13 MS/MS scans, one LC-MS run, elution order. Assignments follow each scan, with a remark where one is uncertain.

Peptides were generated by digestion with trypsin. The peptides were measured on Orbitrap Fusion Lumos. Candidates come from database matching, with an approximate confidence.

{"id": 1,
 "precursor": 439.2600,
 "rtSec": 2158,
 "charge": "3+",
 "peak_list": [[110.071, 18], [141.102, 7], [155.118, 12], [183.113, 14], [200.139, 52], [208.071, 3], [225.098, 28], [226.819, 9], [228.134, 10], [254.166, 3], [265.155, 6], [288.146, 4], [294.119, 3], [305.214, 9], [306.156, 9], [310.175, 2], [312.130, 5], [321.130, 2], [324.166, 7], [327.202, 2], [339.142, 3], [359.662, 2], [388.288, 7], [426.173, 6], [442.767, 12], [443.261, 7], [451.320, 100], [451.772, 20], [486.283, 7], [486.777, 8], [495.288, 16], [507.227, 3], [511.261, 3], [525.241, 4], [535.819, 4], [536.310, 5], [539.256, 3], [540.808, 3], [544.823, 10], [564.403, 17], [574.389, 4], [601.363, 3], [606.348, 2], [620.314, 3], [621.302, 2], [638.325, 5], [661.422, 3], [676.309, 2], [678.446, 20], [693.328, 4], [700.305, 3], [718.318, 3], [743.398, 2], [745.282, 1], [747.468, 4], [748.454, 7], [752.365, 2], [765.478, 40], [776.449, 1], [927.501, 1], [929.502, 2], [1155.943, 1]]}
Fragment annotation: 451.320 (y1 +K[TMTpro]), 564.403 (y2 +I), 678.446 (y3 +N), 765.478 (y4 +S), 451.772 (y5²⁺ +H), 495.288 (y6²⁺ +S), 544.823 (y7²⁺ +V), 601.363 (y8²⁺ +L), 228.134 (b2 +NL), 327.202 (b3 +V), 638.325 (b6 +SHS), 752.365 (b7 +N), 661.422 (y3-NH3), 747.468 (y4-H2O), 748.454 (y4-NH3), 442.767 (y5-H2O²⁺), 443.261 (y5-NH3²⁺), 486.283 (y6-H2O²⁺), 486.777 (y6-NH3²⁺), 535.819 (y7-H2O²⁺), 536.310 (y7-NH3²⁺), 310.175 (b3-NH3), 620.314 (b6-H2O), 621.302 (b6-NH3), 200.139 (a2), 225.098 (internal-SH), 294.119 (internal-SHS-H2O), 306.156 (internal-VSH-H2O), 312.130 (internal-SHS), 321.130 (internal-HSN-H2O), 324.166 (internal-VSH), 339.142 (internal-HSN), 426.173 (internal-SHSN), 110.071 (immonium H), 305.214 (intact tag)
Interpretation: NLVSHSNIK[TMTpro] - 99%
Chemical formula: C51[13C]7H99N15[15N]2O17

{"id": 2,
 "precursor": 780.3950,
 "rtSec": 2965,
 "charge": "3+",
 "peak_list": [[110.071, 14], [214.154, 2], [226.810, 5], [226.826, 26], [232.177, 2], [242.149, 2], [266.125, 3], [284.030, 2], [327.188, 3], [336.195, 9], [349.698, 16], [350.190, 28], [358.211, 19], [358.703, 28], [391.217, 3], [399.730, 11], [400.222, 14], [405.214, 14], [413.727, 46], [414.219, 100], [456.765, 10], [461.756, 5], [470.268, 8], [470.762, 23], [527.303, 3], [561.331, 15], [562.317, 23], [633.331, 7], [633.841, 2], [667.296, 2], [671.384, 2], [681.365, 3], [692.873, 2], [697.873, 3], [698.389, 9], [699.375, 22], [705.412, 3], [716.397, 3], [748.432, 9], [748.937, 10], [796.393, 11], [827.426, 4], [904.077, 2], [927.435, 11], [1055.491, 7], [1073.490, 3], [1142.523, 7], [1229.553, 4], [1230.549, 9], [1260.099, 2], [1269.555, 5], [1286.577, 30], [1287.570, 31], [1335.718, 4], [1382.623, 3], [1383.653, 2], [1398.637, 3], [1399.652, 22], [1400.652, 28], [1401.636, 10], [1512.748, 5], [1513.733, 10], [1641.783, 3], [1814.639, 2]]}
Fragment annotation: 633.331 (y6), 796.393 (y7 +Y), 927.435 (y8 +M), 1055.491 (y9 +Q), 1142.523 (y10 +S), 1229.553 (y11 +S), 1286.577 (y12 +G), 1399.652 (y13 +I), 1512.748 (y14 +I), 1641.783 (y15 +Q[Deamidated]), 561.331 (b3 +[TMTpro]-AAN), 698.389 (b4 +H), 349.698 (b4²⁺), 827.426 (b5 +Q[Deamidated]), 414.219 (b5²⁺), 470.762 (b6²⁺ +I), 527.303 (b7²⁺ +I), 1269.555 (y12-NH3), 1382.623 (y13-NH3), 681.365 (b4-NH3), 405.214 (b5-H2O²⁺), 461.756 (b6-H2O²⁺), 633.841 (b10-H2O²⁺), 697.873 (b11-H2O²⁺), 110.071 (immonium H), 1287.570 (y12+i), 1400.652 (y13+i)
Interpretation: [TMTpro]-AANHQ[Deamidated]IIGSSQMYATAQSR - 60% / [TMTpro]-AAN[Deamidated]HQIIGSSQMYATAQSR - 35%

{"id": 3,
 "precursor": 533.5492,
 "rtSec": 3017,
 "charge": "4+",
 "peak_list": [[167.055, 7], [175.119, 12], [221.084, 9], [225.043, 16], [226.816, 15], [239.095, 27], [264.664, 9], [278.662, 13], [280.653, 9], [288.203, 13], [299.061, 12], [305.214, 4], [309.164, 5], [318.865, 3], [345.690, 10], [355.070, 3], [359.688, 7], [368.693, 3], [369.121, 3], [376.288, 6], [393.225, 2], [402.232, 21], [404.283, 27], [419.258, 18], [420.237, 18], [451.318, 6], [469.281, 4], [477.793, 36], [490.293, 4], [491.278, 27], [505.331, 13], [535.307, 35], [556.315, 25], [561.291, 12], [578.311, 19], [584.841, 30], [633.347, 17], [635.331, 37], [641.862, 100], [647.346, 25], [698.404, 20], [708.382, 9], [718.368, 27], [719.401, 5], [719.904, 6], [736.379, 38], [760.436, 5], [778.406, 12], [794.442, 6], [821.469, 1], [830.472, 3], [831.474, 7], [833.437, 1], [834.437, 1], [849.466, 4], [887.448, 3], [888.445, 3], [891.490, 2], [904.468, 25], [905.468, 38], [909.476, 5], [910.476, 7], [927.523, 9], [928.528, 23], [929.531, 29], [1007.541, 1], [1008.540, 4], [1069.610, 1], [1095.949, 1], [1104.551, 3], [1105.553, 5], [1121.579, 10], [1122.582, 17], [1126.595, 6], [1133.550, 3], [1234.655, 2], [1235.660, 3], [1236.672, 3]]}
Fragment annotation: 175.119 (y1 +R), 477.793 (y5²⁺), 318.865 (y5³⁺), 1069.610 (y6 +D), 535.307 (y6²⁺), 584.841 (y7²⁺ +V), 641.862 (y8²⁺ +N), 698.404 (y9²⁺ +I), 420.237 (b1 +[TMTpro]-D), 491.278 (b2 +A), 578.311 (b3 +S), 635.331 (b4 +G), 736.379 (b5 +T), 849.466 (b6 +I), 469.281 (y5-NH3²⁺), 633.347 (y8-NH3²⁺), 718.368 (b5-H2O), 708.382 (a5), 821.469 (a6), 305.214 (intact tag)
Interpretation: [TMTpro]-DASGTINVDID[Dehydrated]HK[TMTpro]R - 85%
Chemical formula: C79[13C]14H153N23[15N]4O29

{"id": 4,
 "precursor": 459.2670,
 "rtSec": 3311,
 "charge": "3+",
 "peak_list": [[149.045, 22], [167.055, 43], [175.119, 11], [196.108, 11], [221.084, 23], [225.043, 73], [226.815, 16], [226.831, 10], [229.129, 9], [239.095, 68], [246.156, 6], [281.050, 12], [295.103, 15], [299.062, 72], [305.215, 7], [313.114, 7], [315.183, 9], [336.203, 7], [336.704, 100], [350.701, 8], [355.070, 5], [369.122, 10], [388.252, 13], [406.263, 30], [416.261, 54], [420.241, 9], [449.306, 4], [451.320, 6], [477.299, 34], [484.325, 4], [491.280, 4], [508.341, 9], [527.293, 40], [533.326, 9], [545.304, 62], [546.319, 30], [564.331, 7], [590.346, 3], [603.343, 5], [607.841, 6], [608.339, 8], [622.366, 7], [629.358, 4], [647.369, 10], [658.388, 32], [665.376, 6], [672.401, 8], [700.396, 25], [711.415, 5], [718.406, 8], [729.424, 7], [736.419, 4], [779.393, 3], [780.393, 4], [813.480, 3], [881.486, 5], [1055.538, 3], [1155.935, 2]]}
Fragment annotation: 175.119 (y1 +R), 246.156 (y2 +A), 416.261 (y4 +GI), 545.304 (y5 +E), 658.388 (y6 +L), 729.424 (y7 +A), 406.263 (b1 +[TMTpro]-T), 477.299 (b2 +A), 564.331 (b3 +S), 647.369 (b4 +T[Dehydrated]), 718.406 (b5 +A), 229.129 (y2-NH3), 527.293 (y5-H2O), 711.415 (y7-H2O), 881.486 (y9-H2O), 546.319 (b3-H2O), 629.358 (b4-H2O), 700.396 (b5-H2O), 813.480 (b6-H2O), 449.306 (a2), 305.215 (intact tag)
Interpretation: [TMTpro]-TAST[Dehydrated]ALEGIAR - 80% / [TMTpro]-TAS[Dehydrated]TALEGIAR - 5%

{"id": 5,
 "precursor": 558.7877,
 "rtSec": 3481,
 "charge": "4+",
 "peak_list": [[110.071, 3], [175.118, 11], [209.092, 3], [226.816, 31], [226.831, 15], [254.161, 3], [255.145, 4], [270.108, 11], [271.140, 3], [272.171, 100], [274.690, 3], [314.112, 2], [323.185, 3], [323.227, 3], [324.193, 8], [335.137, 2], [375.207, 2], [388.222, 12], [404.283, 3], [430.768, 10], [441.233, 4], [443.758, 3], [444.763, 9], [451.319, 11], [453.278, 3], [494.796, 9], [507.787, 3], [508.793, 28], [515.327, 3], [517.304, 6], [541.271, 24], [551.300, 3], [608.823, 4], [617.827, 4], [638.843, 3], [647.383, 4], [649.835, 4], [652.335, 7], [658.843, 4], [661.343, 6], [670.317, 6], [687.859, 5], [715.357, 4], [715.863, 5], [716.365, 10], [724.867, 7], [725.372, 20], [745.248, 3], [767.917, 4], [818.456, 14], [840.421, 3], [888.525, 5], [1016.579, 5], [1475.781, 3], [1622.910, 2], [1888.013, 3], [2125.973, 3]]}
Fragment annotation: 175.118 (y1 +R), 272.171 (y2 +P), 541.271 (y5 +PGD), 271.140 (y5²⁺), 670.317 (y6 +E), 840.421 (y8 +GI), 647.383 (b3 +[TMTpro]-RAD), 324.193 (b3²⁺), 388.222 (b4²⁺ +Q), 888.525 (b5 +I), 444.763 (b5²⁺), 1016.579 (b6 +Q), 508.793 (b6²⁺), 617.827 (b7²⁺ +W[Dioxidation]), 661.343 (b8²⁺ +S), 725.372 (b10²⁺ +AG), 254.161 (y2-H2O), 255.145 (y2-NH3), 515.327 (b2-NH3), 608.823 (b7-H2O²⁺), 652.335 (b8-H2O²⁺), 687.859 (b9-H2O²⁺), 716.365 (b10-H2O²⁺), 270.108 (internal-PGD)
Interpretation: [TMTpro]-RADQIQW[Dioxidation]SAGIEPGDPR - 90%
Chemical formula: C89[13C]7H151N27[15N]2O32

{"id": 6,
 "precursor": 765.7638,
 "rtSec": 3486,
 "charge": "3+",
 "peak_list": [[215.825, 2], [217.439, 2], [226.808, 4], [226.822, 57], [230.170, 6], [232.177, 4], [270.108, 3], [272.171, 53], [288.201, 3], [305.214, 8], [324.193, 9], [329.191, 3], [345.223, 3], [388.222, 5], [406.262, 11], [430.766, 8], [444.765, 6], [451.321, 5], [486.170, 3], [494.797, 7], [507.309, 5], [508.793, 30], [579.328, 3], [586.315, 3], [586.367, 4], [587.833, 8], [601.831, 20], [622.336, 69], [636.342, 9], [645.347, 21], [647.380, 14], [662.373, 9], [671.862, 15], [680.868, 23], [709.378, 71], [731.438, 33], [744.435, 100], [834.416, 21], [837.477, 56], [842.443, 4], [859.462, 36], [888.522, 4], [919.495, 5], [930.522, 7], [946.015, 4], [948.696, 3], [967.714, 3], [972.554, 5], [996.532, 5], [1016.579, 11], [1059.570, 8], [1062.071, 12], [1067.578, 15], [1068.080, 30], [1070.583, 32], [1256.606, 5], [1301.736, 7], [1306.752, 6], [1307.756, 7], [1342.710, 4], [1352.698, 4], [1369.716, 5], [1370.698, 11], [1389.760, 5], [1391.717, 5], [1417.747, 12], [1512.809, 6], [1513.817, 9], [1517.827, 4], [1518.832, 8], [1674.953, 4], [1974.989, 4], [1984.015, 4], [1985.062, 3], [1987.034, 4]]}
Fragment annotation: 288.201 (y2 +LR), 345.223 (y3 +G), 586.367 (y5 +QL), 744.435 (y7 +GT), 859.462 (y8 +N[Deamidated]), 972.554 (y9 +I), 731.438 (y11²⁺ +GK[TMTpro]), 837.477 (y13²⁺ +PD), 406.262 (b1 +[TMTpro]-T), 507.309 (b2 +T), 622.336 (b3 +D), 834.416 (b5 +PD), 662.373 (b7²⁺ +GK[TMTpro]), 919.495 (b12²⁺), 842.443 (y8-NH3), 270.108 (internal-PDG), 930.522 (internal-PDGK[TMTpro]IN[Deamidated]), 305.214 (intact tag)
Interpretation: [TMTpro]-TTDPDGK[TMTpro]IN[Deamidated]GTQLGLR - 99%
Chemical formula: C86[13C]14H169N23[15N]4O33

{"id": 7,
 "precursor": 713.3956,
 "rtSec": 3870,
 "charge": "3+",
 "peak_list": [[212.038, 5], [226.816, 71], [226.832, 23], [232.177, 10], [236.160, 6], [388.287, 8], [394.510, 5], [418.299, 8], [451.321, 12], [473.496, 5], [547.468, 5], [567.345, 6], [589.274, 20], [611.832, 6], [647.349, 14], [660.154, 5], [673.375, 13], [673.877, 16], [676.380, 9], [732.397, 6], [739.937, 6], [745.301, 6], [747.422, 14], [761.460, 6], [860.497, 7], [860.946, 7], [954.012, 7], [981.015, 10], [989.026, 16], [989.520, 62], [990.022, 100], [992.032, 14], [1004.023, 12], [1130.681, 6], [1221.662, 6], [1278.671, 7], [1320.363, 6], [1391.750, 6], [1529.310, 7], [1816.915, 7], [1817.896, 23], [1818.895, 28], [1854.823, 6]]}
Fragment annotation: 589.274 (y5), 1221.662 (y8 +EK[TMTpro]A), 1278.671 (y9 +G), 1391.750 (y10 +L), 860.946 (y13²⁺ +EEA), 418.299 (b1 +[TMTpro]-I), 676.380 (b3 +EE), 747.422 (b4 +A), 860.497 (b5 +L), 739.937 (b8²⁺ +GEK[TMTpro]), 954.012 (b12²⁺)
Interpretation: [TMTpro]-IEEALGEK[TMTpro]APYN[Ammonia-loss]GR - 70%

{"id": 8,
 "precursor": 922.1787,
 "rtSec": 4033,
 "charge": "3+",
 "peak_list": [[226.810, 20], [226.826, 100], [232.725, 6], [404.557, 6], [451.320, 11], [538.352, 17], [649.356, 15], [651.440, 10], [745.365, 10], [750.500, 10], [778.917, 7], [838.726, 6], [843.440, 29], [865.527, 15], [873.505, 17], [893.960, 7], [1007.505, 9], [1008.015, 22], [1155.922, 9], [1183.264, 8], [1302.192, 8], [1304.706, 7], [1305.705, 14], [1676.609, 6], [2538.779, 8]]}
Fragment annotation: 451.320 (y1 +K[TMTpro]), 538.352 (y2 +S), 651.440 (y3 +L), 750.500 (y4 +V), 865.527 (y5 +D), 649.356 (b6²⁺), 778.917 (b9²⁺ +TSA), 843.440 (b10²⁺ +E), 893.960 (b11²⁺ +T), 1008.015 (b13²⁺ +ID)
Interpretation: [TMTpro]-EK[TMTpro]GQMN[Deamidated]TSAETIDVLSK[TMTpro] - 65% / [TMTpro]-EK[TMTpro]GQ[Deamidated]MNTSAETIDVLSK[TMTpro] - 30%

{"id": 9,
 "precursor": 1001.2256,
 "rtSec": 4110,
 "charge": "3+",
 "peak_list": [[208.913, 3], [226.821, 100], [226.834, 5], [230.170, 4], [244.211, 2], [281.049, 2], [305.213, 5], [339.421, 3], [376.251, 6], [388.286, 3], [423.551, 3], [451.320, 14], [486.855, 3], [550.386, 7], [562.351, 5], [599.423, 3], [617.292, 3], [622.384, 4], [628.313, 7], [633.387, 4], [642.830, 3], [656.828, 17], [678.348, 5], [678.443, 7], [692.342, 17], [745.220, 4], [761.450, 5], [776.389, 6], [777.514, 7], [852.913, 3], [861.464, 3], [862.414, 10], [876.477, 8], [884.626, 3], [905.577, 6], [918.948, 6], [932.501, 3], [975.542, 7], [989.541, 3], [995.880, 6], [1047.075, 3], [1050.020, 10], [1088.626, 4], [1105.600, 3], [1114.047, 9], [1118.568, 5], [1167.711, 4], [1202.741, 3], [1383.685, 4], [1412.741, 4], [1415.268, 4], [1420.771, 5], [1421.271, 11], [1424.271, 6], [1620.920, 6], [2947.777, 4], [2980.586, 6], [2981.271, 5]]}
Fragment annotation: 451.320 (y1 +K[TMTpro]), 622.384 (y3 +GN), 376.251 (b1 +[TMTpro]-A), 562.351 (b3 +SV), 633.387 (b4 +A), 761.450 (b5 +Q), 876.477 (b6 +N[Deamidated]), 975.542 (b7 +V), 1088.626 (b8 +I), 305.213 (intact tag)
Interpretation: [TMTpro]-ASVAQN[Deamidated]VILNETK[TMTpro]DDATGNK[TMTpro] - 90%
Chemical formula: C110[13C]21H220N28[15N]6O44

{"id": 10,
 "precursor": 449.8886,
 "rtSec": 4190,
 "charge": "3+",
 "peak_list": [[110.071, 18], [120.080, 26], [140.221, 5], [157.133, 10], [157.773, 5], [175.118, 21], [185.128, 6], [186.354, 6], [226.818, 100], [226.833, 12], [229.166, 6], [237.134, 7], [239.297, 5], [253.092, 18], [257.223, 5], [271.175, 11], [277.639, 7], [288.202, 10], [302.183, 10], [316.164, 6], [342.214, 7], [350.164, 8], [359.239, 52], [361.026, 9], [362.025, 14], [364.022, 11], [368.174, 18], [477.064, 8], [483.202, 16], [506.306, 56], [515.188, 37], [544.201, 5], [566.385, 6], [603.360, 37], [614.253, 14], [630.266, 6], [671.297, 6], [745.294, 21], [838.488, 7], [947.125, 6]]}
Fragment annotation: 175.118 (y1 +R), 288.202 (y2 +L), 359.239 (y3 +A), 506.306 (y4 +F), 603.360 (y5 +P), 302.183 (y5²⁺), 368.174 (b3 +MVH), 483.202 (b4 +D), 630.266 (b5 +F), 745.294 (b6 +D), 271.175 (y2-NH3), 342.214 (y3-NH3), 350.164 (b3-H2O), 157.133 (internal-AL-CO), 185.128 (internal-AL), 237.134 (internal-VH), 253.092 (internal-HD), 316.164 (internal-PFA), 515.188 (internal-HDFD), 110.071 (immonium H), 120.080 (immonium F)
Interpretation: MVHDFDPFALR - 99%
Chemical formula: C62H90N16O16S

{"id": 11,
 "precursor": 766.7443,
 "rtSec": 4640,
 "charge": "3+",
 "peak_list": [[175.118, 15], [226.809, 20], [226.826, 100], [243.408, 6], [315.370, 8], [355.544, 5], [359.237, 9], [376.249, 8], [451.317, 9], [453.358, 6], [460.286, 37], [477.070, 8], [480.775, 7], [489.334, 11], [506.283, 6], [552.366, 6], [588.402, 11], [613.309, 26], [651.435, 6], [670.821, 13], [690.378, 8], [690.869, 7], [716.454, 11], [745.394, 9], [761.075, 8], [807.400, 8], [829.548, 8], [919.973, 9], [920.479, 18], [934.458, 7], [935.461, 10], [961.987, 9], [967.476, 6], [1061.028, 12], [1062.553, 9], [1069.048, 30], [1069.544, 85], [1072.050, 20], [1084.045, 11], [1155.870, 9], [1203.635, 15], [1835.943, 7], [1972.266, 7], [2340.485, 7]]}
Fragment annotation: 175.118 (y1 +R), 359.237 (y3 +LA), 460.286 (y4 +T), 613.309 (y12²⁺), 670.821 (y13²⁺ +D), 961.987 (y18²⁺), 376.249 (b1 +[TMTpro]-A), 489.334 (b2 +I), 588.402 (b3 +V), 716.454 (b4 +Q), 829.548 (b5 +L), 761.075 (parent-NH3³⁺)
Interpretation: [TMTpro]-AIVQLEDGVQISSGDTLAR, carrying a sodium ion in place of a proton (+21.982 Da) at an undetermined site - 90%

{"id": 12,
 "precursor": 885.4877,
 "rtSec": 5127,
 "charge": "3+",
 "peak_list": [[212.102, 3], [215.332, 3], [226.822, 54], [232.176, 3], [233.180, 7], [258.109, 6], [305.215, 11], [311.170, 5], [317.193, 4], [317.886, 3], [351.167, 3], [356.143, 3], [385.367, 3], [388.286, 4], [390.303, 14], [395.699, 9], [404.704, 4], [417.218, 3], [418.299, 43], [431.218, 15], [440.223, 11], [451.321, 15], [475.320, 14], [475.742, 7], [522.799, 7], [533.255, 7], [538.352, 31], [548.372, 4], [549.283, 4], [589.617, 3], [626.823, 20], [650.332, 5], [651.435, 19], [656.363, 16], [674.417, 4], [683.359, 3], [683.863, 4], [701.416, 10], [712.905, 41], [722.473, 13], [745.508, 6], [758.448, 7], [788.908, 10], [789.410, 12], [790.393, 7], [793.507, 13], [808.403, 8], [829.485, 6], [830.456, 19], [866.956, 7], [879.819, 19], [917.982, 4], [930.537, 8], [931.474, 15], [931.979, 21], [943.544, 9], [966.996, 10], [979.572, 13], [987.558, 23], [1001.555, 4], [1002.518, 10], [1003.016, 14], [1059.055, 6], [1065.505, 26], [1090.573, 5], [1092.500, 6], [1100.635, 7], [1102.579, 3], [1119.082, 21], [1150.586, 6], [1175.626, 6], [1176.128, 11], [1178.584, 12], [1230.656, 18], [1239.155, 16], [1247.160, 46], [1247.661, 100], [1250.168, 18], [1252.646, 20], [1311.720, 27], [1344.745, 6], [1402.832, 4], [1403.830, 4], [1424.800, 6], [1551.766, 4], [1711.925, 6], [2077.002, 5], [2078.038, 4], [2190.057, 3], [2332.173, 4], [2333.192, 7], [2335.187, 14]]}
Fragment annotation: -
Interpretation: no peptide assigned

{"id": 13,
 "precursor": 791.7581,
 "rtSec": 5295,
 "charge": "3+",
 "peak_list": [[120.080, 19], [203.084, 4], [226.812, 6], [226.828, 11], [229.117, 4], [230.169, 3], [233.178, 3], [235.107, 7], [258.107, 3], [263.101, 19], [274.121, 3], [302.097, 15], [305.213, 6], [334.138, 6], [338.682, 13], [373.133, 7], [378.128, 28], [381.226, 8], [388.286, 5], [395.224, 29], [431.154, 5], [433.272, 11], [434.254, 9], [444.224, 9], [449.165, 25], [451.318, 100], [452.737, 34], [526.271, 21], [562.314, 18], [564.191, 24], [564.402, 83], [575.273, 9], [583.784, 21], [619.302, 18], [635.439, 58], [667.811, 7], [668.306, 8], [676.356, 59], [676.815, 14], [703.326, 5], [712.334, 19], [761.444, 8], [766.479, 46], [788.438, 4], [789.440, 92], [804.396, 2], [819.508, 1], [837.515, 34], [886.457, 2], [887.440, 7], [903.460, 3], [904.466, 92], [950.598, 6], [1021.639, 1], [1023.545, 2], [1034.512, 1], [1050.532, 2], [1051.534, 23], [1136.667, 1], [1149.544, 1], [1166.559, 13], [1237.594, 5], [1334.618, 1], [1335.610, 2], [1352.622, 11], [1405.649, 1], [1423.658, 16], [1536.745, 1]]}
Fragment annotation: 451.318 (y1 +K[TMTpro]), 564.402 (y2 +L), 635.439 (y3 +A), 766.479 (y4 +M), 837.515 (y5 +A), 950.598 (y6 +L), 1021.639 (y7 +A), 1136.667 (y8 +D), 433.272 (b1 +[TMTpro]-Q), 562.314 (b2 +Q[Deamidated]), 676.356 (b3 +N), 789.440 (b4 +I), 904.466 (b5 +D), 1051.534 (b6 +F), 1166.559 (b7 +D), 1237.594 (b8 +A), 1352.622 (b9 +D), 1423.658 (b10 +A), 1536.745 (b11 +L), 886.457 (b5-H2O), 887.440 (b5-NH3), 1034.512 (b6-NH3), 1149.544 (b7-NH3), 1334.618 (b9-H2O), 1405.649 (b10-H2O), 761.444 (a4), 1023.545 (a6), 203.084 (internal-AM), 229.117 (internal-ID), 235.107 (internal-DF-CO), 258.107 (internal-ADA), 263.101 (internal-DF), 274.121 (internal-AMA), 302.097 (internal-DAD), 334.138 (internal-FDA), 373.133 (internal-DADA), 378.128 (internal-DFD), 449.165 (internal-DFDA), 120.080 (immonium F), 305.213 (intact tag), 1335.610 (b9-H2O+i)
Interpretation: [TMTpro]-QQ[Deamidated]NIDFDADALAMALK[TMTpro] - 90% / [TMTpro]-Q[Deamidated]QNIDFDADALAMALK[TMTpro] - 5%
Chemical formula: C92[13C]14H171N21[15N]4O33S